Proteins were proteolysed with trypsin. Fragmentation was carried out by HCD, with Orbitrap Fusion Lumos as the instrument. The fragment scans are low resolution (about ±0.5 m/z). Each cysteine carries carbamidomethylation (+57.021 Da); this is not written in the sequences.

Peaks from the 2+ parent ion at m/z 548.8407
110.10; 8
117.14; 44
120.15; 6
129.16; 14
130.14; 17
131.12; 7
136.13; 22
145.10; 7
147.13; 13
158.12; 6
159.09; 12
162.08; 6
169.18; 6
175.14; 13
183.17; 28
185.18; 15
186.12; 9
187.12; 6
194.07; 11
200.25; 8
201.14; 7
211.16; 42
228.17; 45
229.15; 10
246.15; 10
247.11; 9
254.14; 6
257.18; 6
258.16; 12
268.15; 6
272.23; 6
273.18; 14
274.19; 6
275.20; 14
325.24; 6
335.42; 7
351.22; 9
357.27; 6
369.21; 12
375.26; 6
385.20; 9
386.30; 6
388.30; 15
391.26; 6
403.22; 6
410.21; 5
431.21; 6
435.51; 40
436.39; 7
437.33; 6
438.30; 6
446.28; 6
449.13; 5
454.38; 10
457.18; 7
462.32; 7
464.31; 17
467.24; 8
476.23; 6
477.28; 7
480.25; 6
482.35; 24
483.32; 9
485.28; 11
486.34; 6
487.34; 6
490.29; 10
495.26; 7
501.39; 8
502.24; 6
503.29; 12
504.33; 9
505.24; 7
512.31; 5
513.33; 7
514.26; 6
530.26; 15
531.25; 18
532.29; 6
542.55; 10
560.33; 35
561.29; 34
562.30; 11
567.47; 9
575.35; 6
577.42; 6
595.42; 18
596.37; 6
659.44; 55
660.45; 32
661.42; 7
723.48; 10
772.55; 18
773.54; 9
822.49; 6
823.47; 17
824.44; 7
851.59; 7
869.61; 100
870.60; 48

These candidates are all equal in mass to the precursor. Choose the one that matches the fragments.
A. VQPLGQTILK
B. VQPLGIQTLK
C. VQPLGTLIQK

Candidate C, VQPLGTLIQK. How many b and y ions does each candidate match? 10 for A, 10 for B and 15 for C.

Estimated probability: 0.99
Peak identities: 147.13 = y1 +K; 275.20 = y2 +Q; 388.30 = y3 +I; 501.39 = y4 +L; 659.44 = y6 +GT; 772.55 = y7 +L; 869.61 = y8 +P; 435.51 = y8++; 228.17 = b2 +VQ; 325.24 = b3 +P; 495.26 = b5 +LG; 822.49 = b8 +TLI; 129.16 = y1-H2O; 130.14 = y1-NH3; 257.18 = y2-H2O; 258.16 = y2-NH3; 851.59 = y8-H2O; 211.16 = b2-NH3; 477.28 = b5-H2O; 200.25 = a2; 410.21 = a4; 773.54 = y7 iso1; 870.60 = y8 iso1